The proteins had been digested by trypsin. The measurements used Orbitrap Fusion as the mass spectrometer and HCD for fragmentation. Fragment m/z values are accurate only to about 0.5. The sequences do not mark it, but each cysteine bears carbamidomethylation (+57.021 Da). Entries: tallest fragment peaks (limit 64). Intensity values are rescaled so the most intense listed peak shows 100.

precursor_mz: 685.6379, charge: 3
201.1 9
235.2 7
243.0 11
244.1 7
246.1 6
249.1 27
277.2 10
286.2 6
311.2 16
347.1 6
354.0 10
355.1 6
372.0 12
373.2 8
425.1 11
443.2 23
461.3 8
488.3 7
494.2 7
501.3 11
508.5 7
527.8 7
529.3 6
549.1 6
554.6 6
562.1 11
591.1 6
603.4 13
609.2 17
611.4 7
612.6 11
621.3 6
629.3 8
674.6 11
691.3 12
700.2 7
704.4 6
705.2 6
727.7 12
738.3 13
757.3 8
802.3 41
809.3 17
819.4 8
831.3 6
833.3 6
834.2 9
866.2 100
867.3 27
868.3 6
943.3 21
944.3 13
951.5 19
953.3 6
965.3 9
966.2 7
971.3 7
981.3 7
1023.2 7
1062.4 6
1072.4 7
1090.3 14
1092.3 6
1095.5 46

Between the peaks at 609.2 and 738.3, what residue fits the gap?
The gap is 129.1, which matches glutamate (E), residue mass 129.0.

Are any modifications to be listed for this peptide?
Affirmative: oxidation on M17.

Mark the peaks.
347.1 y3 | 494.2 y4 | 501.3 b5 | 591.1 y5-H2O | 609.2 y5 | 629.3 b6 | 700.2 b7 | 738.3 y6 | 757.3 b8 | 809.3 y7 | 866.2 y8 | 867.3 y8 iso1 | 943.3 b10 | 944.3 b10 iso1 | 965.3 y9 | 1072.4 b11-H2O | 1090.3 b11 | 1095.5 y10-NH3

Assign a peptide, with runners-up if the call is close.
1. ATEAQQAGADFVGAEDM(+15.99)AEK: firm, 99%